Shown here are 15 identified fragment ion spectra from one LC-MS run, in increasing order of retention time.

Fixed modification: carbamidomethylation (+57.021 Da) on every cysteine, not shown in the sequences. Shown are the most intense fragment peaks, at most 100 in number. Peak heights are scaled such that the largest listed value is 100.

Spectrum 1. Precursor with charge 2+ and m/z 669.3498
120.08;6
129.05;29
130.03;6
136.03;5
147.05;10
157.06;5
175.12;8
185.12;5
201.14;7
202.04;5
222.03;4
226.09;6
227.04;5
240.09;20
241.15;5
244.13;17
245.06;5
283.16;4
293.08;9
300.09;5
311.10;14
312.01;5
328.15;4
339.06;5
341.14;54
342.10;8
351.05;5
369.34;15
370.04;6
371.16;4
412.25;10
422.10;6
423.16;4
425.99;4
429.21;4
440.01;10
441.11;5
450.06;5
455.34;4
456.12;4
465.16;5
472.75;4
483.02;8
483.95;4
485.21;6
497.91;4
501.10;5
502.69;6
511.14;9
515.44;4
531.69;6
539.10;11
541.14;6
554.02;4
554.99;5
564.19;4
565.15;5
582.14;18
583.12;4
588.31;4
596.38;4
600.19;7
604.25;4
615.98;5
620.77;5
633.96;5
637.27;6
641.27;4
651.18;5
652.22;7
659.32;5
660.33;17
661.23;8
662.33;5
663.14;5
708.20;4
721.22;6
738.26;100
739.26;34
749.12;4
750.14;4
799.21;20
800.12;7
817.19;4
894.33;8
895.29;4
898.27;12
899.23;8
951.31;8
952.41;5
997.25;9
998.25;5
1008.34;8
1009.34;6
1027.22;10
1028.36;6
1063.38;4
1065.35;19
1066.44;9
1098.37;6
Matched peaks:
y(5) 641.27
y(6) +P 738.26
y(9) +GGV 951.31
y(10) +G 1008.34
y(11) +G 1065.35
b(8) 501.10
b(9) +V 600.19
y(6)-NH3 721.22
b(7)-H2O 425.99
b(8)-H2O 483.02
b(9)-H2O 582.14
precursor-H2O^2+ 660.33
b(9)-H2O isotope 583.12
y(6) isotope 739.26
y(9) isotope 952.41
y(10) isotope 1009.34
y(11) isotope 1066.44
First choice: GGSAGGGGVPPQQLR
Confidence in the match: 99%
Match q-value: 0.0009

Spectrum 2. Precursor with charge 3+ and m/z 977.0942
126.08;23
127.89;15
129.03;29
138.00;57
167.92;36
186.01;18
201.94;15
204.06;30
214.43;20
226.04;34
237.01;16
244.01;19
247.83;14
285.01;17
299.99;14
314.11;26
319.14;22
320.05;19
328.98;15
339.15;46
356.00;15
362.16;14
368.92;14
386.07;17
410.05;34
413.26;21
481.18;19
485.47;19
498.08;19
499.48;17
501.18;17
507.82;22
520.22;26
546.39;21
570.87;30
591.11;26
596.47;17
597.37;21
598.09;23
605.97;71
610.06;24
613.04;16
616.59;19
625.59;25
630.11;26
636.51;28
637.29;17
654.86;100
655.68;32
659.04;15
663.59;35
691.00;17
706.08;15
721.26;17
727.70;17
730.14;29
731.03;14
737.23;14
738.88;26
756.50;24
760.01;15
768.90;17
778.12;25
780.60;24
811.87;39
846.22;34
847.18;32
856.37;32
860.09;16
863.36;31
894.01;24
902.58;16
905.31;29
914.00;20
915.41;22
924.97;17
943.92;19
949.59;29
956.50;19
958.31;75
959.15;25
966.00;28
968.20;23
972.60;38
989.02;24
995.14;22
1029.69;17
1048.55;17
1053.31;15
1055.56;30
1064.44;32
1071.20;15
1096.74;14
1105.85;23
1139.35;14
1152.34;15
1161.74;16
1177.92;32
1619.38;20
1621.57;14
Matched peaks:
y(18)^2+ 902.58
y(23)^2+ 1152.34
b(3) +QIN 356.00
b(5) +AA 498.08
b(9) 972.60
y(1)-H2O 129.03
b(3)-NH3 339.15
First choice: QINAAEDDDGPQGEQATGEGQDSAQQAAK
Confidence in the match: 90%
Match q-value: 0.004

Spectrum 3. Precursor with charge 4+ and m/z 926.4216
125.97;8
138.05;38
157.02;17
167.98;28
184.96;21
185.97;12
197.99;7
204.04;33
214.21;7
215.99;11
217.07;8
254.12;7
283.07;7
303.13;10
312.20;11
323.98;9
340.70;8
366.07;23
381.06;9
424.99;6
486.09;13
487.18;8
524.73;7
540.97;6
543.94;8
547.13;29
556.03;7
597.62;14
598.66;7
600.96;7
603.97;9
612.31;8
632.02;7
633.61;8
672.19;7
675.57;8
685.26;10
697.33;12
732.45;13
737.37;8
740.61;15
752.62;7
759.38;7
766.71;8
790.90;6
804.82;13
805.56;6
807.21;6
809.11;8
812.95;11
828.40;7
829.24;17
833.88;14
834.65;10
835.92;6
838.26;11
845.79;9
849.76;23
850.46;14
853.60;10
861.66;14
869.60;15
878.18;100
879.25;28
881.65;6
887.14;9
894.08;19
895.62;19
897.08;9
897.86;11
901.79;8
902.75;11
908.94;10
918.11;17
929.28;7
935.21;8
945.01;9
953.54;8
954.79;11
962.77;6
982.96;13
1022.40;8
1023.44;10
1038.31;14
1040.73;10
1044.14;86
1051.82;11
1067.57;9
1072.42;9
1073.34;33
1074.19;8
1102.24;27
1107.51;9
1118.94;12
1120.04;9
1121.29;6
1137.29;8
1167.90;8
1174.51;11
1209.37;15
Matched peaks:
y(2) +QR 303.13
y(8) 935.21
y(11)^2+ +SSN 612.31
y(13)^2+ +AV 697.33
y(32)^3+ 1044.14
b(2) +LA 184.96
b(17)^2+ 804.82
b(21)^2+ 962.77
b(3)-H2O 254.12
b(21)-H2O^2+ 953.54
y(1)-H2O or a(2) 157.02
First choice: LASQSSPSPVDNHGSSGGGNSLSVSAVSSNSSSSHM(ox)QR
Confidence in the match: 90%
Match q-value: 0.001

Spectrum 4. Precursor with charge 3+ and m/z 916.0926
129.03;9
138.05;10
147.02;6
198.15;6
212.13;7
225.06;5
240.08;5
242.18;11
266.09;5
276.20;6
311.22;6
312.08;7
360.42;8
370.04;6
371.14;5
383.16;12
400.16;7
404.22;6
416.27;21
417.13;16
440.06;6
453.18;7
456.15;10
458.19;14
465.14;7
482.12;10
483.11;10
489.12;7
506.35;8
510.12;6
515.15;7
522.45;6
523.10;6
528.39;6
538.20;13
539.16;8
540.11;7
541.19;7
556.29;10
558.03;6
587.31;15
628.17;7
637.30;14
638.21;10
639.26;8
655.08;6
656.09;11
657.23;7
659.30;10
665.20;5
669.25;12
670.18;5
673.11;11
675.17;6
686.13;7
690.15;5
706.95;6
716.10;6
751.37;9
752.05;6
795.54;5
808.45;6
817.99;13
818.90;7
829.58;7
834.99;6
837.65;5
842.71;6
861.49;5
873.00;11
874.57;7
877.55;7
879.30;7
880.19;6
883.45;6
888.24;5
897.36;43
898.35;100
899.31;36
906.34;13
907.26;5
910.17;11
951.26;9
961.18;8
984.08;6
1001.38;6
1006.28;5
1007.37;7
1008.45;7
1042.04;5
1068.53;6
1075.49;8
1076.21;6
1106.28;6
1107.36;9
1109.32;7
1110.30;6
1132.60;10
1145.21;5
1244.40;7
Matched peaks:
y(1) +K 147.02
y(2) +E 276.20
y(3) +K 404.22
y(16)^2+ 951.26
y(19)^2+ +LHI 1132.60
b(2) +IQ 242.18
b(4) +QL 483.11
b(19)^2+ 1107.36
y(1)-H2O 129.03
precursor-H2O^3+ 910.17
First choice: IQQLLHICSDHYETSSADDEKEK
Confidence in the match: 99%
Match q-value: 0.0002

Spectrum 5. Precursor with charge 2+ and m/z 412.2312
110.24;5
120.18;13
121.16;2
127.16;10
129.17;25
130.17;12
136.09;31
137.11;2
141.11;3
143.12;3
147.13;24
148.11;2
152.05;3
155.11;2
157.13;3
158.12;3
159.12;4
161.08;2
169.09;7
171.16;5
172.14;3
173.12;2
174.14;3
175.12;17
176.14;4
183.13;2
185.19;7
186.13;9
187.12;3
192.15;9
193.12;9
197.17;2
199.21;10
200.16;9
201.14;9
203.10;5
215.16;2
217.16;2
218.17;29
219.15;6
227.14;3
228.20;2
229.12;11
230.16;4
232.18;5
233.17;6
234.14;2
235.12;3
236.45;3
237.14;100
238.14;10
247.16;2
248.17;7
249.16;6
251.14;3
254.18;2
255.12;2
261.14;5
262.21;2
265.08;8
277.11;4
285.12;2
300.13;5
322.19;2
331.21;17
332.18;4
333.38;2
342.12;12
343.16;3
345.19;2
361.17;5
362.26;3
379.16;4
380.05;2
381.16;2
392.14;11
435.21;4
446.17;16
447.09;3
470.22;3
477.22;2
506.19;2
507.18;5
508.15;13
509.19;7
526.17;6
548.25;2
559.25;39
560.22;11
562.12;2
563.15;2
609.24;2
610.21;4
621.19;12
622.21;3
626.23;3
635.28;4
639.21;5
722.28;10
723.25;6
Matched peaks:
y(1) +K 147.13
y(2) +A 218.17
y(3) +I 331.21
y(4) +D 446.17
y(5) +L 559.25
y(6) +Y 722.28
b(2) +TY 265.08
y(1)-H2O 129.17
y(2)-NH3 201.14
b(2)-H2O 247.16
a(2) 237.14
imm(Y) 136.09
y(4) isotope 447.09
y(5) isotope 560.22
y(6) isotope 723.25
First choice: TYLDIAK
Confidence in the match: 99%
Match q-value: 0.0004

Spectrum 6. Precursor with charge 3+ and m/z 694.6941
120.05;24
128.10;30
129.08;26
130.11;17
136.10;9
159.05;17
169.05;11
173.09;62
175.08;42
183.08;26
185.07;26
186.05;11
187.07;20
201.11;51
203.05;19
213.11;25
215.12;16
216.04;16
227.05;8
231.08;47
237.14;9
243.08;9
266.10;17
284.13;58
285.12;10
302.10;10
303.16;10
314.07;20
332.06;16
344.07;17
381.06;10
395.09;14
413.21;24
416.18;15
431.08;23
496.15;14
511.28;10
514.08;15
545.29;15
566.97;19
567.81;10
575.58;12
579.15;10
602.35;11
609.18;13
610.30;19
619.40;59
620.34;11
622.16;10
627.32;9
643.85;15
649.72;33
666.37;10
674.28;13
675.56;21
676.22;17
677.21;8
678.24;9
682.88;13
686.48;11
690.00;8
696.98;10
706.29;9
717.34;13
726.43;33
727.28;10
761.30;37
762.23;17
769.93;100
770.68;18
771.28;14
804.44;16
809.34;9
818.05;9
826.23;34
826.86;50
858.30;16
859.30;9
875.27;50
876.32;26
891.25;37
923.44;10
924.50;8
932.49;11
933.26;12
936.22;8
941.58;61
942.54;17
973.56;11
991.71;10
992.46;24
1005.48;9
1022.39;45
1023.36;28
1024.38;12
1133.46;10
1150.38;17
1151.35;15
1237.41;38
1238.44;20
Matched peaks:
y(1) +R 175.08
y(2) +K 303.16
y(3) +L 416.18
y(4) +E 545.29
y(5) +E 674.28
y(6) +S 761.30
y(7) +N 875.27
y(8) +F 1022.39
y(9) +Q 1150.38
y(10) +S 1237.41
y(10)^2+ 619.40
y(12)^2+ +TI 726.43
y(13)^2+ +S 769.93
y(14)^2+ +I 826.86
y(15)^2+ +E 891.25
y(16)^2+ +T 941.58
b(2) +VT 201.11
b(3) +T 302.10
b(4) +E 431.08
y(7)-NH3 858.30
b(2)-H2O 183.08
b(3)-H2O 284.13
a(2) 173.09
b(9) or y(16)-H2O^2+ 932.49
imm(F) 120.05
y(6) isotope 762.23
y(7)-NH3 isotope 859.30
y(7) isotope 876.32
y(8) isotope 1023.36
y(10) isotope 1238.44
First choice: VTTEISTISQFNSEELKR
Confidence in the match: 99%
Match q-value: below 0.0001

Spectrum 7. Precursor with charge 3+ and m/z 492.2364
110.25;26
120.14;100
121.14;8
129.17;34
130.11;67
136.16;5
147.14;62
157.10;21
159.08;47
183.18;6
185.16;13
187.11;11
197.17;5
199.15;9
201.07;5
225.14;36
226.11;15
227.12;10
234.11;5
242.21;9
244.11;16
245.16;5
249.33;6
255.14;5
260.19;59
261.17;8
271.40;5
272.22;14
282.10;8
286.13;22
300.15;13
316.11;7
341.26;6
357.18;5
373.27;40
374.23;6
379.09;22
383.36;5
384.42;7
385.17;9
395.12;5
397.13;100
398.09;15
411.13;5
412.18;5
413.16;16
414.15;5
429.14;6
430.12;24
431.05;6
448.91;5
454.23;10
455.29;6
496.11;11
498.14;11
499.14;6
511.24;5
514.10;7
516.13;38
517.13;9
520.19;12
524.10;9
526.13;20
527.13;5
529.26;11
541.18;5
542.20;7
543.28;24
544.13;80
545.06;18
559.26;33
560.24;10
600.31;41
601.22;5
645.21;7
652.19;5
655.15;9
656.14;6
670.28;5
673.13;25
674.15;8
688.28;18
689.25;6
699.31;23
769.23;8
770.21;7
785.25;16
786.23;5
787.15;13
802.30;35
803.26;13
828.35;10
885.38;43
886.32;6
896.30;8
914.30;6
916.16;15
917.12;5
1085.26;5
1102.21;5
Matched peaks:
y(1) +K 147.14
y(2) +L 260.19
y(3) +L 373.27
y(3)^2+ 187.11
y(4) +W 559.26
y(5) +E 688.28
y(6) +N 802.30
b(2) +HS 225.14
b(3) +G 282.10
b(4) +D 397.13
b(4)^2+ 199.15
b(5) +F 544.13
b(6) +E 673.13
b(7) +N 787.15
b(8) +E 916.16
y(1)-H2O 129.17
y(2)-H2O 242.21
y(5)-H2O 670.28
b(4)-H2O 379.09
b(5)-H2O 526.13
b(7)-H2O 769.23
b(7)-H2O^2+ 385.17
imm(F) 120.14
imm(W) 159.08
y(3) isotope 374.23
b(4) isotope 398.09
b(5)-H2O isotope 527.13
b(5) isotope 545.06
y(4) isotope 560.24
b(6) isotope 674.15
y(5) isotope 689.25
y(6) isotope 803.26
b(8) isotope 917.12
First choice: HSGDFENEWLLK
Confidence in the match: 99%
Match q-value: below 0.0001

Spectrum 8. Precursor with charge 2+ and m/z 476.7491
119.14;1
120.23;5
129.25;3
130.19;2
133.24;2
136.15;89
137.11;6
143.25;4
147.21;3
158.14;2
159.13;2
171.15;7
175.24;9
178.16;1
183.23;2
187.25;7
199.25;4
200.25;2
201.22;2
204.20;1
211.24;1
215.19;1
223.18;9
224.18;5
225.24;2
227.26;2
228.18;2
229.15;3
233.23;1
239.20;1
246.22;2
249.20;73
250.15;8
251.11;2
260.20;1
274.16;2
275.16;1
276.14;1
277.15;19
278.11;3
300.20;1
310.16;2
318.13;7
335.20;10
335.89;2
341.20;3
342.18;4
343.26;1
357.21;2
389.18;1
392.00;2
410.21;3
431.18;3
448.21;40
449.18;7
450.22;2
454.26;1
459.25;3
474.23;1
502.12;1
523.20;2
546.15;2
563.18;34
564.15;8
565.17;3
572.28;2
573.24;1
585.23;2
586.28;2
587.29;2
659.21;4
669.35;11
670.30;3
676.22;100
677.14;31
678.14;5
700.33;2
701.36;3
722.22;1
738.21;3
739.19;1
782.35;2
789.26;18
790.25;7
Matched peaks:
y(1) +R 175.24
y(2) +C 335.20
y(3) +L 448.21
y(4) +D 563.18
y(5) +L 676.22
y(6) +L 789.26
b(2) +YL 277.15
y(2)-NH3 318.13
y(3)-NH3 431.18
y(5)-NH3 659.21
a(2) 249.20
y(3) isotope 449.18
y(4) isotope 564.15
y(5) isotope 677.14
y(6) isotope 790.25
First choice: YLLDLCR
Confidence in the match: 99%
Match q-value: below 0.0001

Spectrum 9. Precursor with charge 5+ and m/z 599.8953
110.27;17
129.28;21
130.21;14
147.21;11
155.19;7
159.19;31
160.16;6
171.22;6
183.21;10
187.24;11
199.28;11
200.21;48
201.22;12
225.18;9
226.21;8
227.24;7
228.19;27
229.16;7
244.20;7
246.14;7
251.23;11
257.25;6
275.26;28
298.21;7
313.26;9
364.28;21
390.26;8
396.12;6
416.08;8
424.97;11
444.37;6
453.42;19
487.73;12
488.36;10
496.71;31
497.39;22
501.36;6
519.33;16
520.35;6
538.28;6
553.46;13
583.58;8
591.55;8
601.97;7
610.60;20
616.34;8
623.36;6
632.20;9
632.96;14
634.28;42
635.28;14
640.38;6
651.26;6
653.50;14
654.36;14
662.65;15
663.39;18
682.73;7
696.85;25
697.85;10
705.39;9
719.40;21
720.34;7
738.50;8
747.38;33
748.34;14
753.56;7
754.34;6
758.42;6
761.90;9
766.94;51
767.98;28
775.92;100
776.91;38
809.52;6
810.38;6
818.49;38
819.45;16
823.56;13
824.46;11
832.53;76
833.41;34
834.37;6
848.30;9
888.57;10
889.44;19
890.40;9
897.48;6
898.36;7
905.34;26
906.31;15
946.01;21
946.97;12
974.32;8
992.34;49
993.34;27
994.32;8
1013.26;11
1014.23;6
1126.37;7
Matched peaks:
y(1) +K 147.21
y(2) +K 275.26
y(3) +D 390.26
y(4) +E 519.33
y(5) +D 634.28
y(6) +I 747.38
y(7) +T 848.30
y(7)^2+ 424.97
y(8) +G 905.34
y(8)^2+ 453.42
y(9)^2+ +S 496.71
y(10)^2+ +I 553.46
b(3) +ILH 364.28
b(7) 898.36
b(8) +D 1013.26
b(9) +L 1126.37
b(10)^2+ +H 632.20
b(11)^2+ +E 696.85
b(13)^2+ +TG 775.92
b(14)^2+ +L 832.53
b(16)^2+ +IN 946.01
y(2)-H2O 257.25
y(5)-H2O 616.34
b(13)-H2O^2+ 766.94
b(14)-H2O^2+ 823.56
y(9) or y(18)^2+ 992.34
y(4) isotope 520.35
y(6) isotope 748.34
y(8) isotope 906.31
b(8) isotope 1014.23
First choice: ILHCENMDLHETGLINISGTIDEDKK
Confidence in the match: 99%
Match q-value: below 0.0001

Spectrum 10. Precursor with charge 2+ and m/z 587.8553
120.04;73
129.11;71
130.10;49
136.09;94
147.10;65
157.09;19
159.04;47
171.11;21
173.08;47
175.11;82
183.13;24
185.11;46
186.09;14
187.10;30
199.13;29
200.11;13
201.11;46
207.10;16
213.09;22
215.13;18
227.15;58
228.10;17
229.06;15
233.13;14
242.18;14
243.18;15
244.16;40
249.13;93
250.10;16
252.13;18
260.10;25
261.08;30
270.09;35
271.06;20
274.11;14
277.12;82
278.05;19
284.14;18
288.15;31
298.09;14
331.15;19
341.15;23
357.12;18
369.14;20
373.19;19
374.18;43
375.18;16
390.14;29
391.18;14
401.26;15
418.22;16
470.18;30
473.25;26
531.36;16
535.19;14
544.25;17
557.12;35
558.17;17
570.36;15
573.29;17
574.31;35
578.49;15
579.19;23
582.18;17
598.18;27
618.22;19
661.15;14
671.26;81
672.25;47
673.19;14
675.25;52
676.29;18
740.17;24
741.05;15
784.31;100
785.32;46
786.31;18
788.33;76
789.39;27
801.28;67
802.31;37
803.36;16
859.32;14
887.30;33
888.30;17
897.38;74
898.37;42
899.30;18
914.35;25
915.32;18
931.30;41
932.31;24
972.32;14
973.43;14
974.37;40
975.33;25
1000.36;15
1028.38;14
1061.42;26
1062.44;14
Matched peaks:
y(1) +K 147.10
y(2) +N 261.08
y(3) +L 374.18
y(4) +V 473.25
y(5) +T 574.31
y(6) +T 675.25
y(7) +L 788.33
y(8) +V 887.30
y(9) +S 974.37
y(10) +S 1061.42
y(10)^2+ 531.36
b(2) +LS 201.11
b(3) +S 288.15
b(8) 801.28
b(9) +L 914.35
b(10) +N 1028.38
y(3)-NH3 357.12
b(3)-H2O 270.09
b(4)-H2O 369.14
a(2) 173.08
a(3) 260.10
y(3) isotope 375.18
y(6) isotope 676.29
y(7) isotope 789.39
b(8) isotope 802.31
y(8) isotope 888.30
b(9) isotope 915.32
y(9) isotope 975.33
y(10) isotope 1062.44
First choice: LSSVLTTVLNK
Confidence in the match: 99%
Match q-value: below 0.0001

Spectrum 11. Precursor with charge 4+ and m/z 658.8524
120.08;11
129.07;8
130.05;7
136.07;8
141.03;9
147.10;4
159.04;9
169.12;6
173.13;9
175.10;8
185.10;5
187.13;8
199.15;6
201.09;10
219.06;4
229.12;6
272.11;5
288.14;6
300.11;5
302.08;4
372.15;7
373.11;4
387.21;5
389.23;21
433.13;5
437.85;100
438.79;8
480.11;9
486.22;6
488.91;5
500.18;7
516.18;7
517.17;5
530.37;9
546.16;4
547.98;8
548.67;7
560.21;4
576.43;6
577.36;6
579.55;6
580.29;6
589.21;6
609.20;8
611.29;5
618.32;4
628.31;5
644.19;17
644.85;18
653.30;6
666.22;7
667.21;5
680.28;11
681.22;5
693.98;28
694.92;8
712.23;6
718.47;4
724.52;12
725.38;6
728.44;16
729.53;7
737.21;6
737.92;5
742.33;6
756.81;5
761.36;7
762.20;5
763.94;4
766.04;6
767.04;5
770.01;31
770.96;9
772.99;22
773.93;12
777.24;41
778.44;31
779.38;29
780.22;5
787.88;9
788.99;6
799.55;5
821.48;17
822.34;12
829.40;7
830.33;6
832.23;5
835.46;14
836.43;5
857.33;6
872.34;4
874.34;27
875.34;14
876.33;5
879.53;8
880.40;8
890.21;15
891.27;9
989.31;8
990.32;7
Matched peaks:
y(1) +R 175.10
y(4) +AYA 480.11
y(5) +E 609.20
y(6) +A 680.28
y(7) +P 777.24
y(7)^2+ 389.23
y(8) +P 874.34
y(8)^2+ 437.85
b(3) +YAH 372.15
b(6) +LNL 712.23
b(9)^2+ +PLH 530.37
b(11)^2+ +VE 644.19
b(12)^2+ +V 693.98
b(13)-H2O^2+ 728.44
b(15)-H2O^2+ 835.46
b(14)^2+ or y(15)^2+ 787.88
imm(Y) 136.07
y(6) isotope 681.22
y(8) isotope 875.34
First choice: YAHLNLPLHVEVSTIAPPAEAYAR
Confidence in the match: 99%
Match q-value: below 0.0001

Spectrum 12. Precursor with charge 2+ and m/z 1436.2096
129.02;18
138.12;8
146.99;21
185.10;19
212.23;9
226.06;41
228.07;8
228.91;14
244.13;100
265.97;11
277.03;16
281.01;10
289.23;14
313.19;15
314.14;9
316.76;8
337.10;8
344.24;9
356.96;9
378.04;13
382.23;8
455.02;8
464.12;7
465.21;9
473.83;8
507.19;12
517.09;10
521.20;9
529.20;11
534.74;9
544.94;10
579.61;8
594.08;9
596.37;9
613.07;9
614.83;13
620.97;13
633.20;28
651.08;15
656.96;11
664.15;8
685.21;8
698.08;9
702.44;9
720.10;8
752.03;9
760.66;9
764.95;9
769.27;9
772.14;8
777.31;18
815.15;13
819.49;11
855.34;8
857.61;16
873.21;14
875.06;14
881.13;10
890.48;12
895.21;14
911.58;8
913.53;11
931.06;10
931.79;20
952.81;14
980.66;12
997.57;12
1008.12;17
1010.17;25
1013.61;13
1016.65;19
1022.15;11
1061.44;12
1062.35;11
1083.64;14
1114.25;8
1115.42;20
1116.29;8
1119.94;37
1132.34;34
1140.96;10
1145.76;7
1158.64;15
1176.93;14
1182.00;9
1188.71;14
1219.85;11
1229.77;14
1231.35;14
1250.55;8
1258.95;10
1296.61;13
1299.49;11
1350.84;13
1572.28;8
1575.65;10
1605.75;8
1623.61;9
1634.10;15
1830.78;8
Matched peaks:
y(1) +K 146.99
y(2) +P 244.13
y(3) +L 356.96
y(5) +IY 633.20
y(7) +YD 911.58
y(8) +V 1010.17
y(20)^2+ 1140.96
b(7) 720.10
b(8) +G 777.31
b(10) +FH 1061.44
b(11) +A 1132.34
b(12) +V 1231.35
b(21)^2+ 1119.94
y(1)-H2O 129.02
y(2)-H2O 226.06
y(14)-NH3 1623.61
b(11)-H2O 1114.25
a(2) 185.10
First choice: VIYGSAEGFHAVDLDSAEVYDIYLPK
Confidence in the match: 99%
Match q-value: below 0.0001

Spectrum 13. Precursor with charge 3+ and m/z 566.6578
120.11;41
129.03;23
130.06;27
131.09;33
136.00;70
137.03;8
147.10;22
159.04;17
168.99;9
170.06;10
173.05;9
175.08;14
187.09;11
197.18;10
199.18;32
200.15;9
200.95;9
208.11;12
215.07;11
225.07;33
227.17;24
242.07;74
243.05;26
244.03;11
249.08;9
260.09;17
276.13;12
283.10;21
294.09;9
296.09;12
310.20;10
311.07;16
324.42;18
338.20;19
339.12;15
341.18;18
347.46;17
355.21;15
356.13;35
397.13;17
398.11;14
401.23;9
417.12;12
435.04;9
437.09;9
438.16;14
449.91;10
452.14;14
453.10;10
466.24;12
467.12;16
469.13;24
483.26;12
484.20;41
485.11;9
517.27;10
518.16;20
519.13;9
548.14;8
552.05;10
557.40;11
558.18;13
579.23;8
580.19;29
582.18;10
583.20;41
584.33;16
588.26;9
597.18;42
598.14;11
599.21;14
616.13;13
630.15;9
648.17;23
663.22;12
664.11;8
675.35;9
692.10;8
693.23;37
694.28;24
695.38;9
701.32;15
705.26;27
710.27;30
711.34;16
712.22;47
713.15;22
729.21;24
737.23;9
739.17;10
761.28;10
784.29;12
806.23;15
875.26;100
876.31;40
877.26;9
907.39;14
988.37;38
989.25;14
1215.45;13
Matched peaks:
y(1) +K 147.10
y(2) +L 260.09
y(3) +H 397.13
y(3)^2+ 199.18
y(4) +S 484.20
y(5) +V 583.20
y(6) +E 712.22
y(7) +Y 875.26
y(7)^2+ 438.16
y(8) +L 988.37
y(10) +NL 1215.45
b(5) 597.18
b(6) +L 710.27
b(9)^2+ +LYE 558.18
y(4)-NH3 467.12
b(5)-H2O 579.23
b(5)-NH3 580.19
b(6)-NH3 693.23
b(2) or y(2)-H2O 242.07
imm(Y) 136.00
y(4) isotope 485.11
y(5) isotope 584.33
b(5) isotope 598.14
b(6) isotope 711.34
y(6) isotope 713.15
y(7) isotope 876.31
y(8) isotope 989.25
First choice: LQLQNLLYEVSHLK
Confidence in the match: 99%
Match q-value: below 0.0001

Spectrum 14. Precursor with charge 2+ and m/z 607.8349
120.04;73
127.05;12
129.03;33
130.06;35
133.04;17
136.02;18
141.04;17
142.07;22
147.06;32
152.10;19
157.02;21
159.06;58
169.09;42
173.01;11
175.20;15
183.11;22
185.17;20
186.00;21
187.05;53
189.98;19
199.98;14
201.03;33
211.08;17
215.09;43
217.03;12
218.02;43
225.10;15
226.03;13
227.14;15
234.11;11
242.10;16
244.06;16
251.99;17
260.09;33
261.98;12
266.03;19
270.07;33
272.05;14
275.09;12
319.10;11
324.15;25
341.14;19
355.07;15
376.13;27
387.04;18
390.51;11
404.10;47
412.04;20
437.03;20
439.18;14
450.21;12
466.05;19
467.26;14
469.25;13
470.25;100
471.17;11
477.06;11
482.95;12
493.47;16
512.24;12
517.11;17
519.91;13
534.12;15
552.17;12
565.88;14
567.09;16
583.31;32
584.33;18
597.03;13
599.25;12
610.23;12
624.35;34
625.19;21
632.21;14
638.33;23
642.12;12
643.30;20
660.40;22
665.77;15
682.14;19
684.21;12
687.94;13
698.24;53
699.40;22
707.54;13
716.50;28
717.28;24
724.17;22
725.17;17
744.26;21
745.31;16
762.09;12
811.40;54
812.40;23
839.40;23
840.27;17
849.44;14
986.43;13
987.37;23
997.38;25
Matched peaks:
y(1) +K 147.06
y(2) +L 260.09
y(4) +PL 470.25
y(5) +I 583.31
y(6) +D 698.24
y(7) +L 811.40
b(2) +CG 218.02
b(3) +W 404.10
b(4) +L 517.11
b(5) +D 632.21
y(1)-H2O 129.03
y(2)-H2O 242.10
b(2)-H2O 199.98
a(1) 133.04
a(2) 189.98
a(3) 376.13
imm(W) 159.06
y(4) isotope 471.17
y(6) isotope 699.40
y(7) isotope 812.40
First choice: CGWLDIPLLK
Confidence in the match: 99%
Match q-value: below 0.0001

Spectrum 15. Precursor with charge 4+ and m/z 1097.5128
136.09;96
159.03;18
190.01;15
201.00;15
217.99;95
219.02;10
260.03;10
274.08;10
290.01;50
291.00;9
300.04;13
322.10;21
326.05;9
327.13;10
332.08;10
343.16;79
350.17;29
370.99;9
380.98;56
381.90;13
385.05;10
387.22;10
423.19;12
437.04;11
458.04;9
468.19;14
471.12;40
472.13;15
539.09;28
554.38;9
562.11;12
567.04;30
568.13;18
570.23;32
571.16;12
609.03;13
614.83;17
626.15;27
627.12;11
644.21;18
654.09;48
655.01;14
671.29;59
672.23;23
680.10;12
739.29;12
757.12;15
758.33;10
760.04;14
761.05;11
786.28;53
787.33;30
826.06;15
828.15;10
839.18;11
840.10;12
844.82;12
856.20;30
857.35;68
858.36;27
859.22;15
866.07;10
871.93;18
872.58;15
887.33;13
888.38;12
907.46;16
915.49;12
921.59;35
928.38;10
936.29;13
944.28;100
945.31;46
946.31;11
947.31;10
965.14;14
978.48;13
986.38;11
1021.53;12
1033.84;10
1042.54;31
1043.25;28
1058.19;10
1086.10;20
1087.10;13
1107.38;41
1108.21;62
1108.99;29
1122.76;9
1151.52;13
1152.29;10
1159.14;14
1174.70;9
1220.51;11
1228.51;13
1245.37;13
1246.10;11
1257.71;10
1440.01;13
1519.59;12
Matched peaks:
y(3) +PAR 343.16
y(4) +Q 471.12
y(5) +V 570.23
y(6) +T 671.29
y(7) +D 786.28
y(8) +A 857.35
y(9) +S 944.28
y(10) +Y 1107.38
y(10)^2+ 554.38
y(11) +L 1220.51
y(14) +PSD 1519.59
y(21)^2+ 1159.14
b(2) +GC 217.99
b(3) +Y 380.98
b(4) +W 567.04
b(5) +S 654.09
b(17)^2+ 978.48
y(3)-NH3 326.05
a(2) 190.01
a(4) 539.09
a(5) 626.15
imm(Y) 136.09
imm(W) 159.03
b(3) isotope 381.90
y(4) isotope 472.13
y(5) isotope 571.16
b(5) isotope 655.01
y(6) isotope 672.23
y(7) isotope 787.33
y(8) isotope 858.36
y(9) isotope 945.31
First choice: GCYWSPDGTCLLVPVHLDGMHVIEMPSDLYSADTVQPAR
Confidence in the match: 99%
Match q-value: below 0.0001

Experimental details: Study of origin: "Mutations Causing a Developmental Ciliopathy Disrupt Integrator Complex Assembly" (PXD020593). Organisms in this study: Drosophila melanogaster and Homo sapiens. Nuclear extracts, anti-FLAG agarose immunoprecipitation, S-Trap digestion with trypsin; nanoLC-MS/MS on C18 PepMap column, Orbitrap Fusion, positive mode top-speed DDA with ion-trap CID MS/MS, label free. Sample conditions: strain: S2. Enzyme used for proteolysis: trypsin. Instrument | Orbitrap Fusion. MS2 resolution: low (0.5 m/z tolerance).